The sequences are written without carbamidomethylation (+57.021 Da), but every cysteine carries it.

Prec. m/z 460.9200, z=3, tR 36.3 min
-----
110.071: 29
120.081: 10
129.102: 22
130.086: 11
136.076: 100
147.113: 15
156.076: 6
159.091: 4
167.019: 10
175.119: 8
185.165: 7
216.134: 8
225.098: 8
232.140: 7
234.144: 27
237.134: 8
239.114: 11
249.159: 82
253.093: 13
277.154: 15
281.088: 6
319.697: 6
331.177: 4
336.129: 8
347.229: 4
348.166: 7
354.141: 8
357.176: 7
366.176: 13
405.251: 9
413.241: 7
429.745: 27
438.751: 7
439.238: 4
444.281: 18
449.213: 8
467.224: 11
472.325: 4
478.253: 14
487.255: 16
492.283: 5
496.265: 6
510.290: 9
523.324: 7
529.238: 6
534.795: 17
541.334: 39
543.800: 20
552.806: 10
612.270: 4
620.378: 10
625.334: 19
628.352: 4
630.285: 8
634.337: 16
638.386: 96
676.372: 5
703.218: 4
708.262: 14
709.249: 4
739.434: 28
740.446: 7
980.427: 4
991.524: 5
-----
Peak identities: 147.113 y1 +K | 234.144 y2 +S | 347.229 y3 +L | 444.281 y4 +P | 541.334 y5 +P | 638.386 y6 +P | 319.697 y6 2+ | 739.434 y7 +T | 438.751 y8 2+ +H | 991.524 y9 +N[Deamidated] | 496.265 y9 2+ | 331.177 y9 3+ | 552.806 y10 2+ +I | 634.337 y11 2+ +Y | 277.154 b2 +LY | 129.102 y1-H2O | 130.086 y1-NH3 | 216.134 y2-H2O | 523.324 y5-H2O | 620.378 y6-H2O | 429.745 y8-H2O 2+ | 543.800 y10-H2O 2+ | 625.334 y11-H2O 2+ | 487.255 b4-H2O | 249.159 a2 | 225.098 int(N[Deamidated]H-CO) | 239.114 int(HT) | 253.093 int(N[Deamidated]H) | 336.129 int(N[Deamidated]HT-H2O) | 354.141 int(N[Deamidated]HT) | 366.176 int(IN[Deamidated]H) | 405.251 int(PPPL) | 467.224 int(IN[Deamidated]HT) | 492.283 int(PPPLS) | 529.238 int(YIN[Deamidated]H) | 110.071 Imm-H | 136.076 Imm-Y
What it could be:
* LYIN[Deamidated]HTPPPLSK (near certain)
Formula: C65H101N15O18 | Precursor mass error: -4.9 ppm | Share of listed intensity explained: 79% | From protein: THO complex subunit 2 (THOC2, Q8NI27) | Organism: Homo sapiens | Precursor neutral mass: 1379.738 Da | Residues the ladder does not order: none

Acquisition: Origin (species): Homo sapiens. Digestion of the proteins employed trypsin. Ion dissociation was performed by HCD.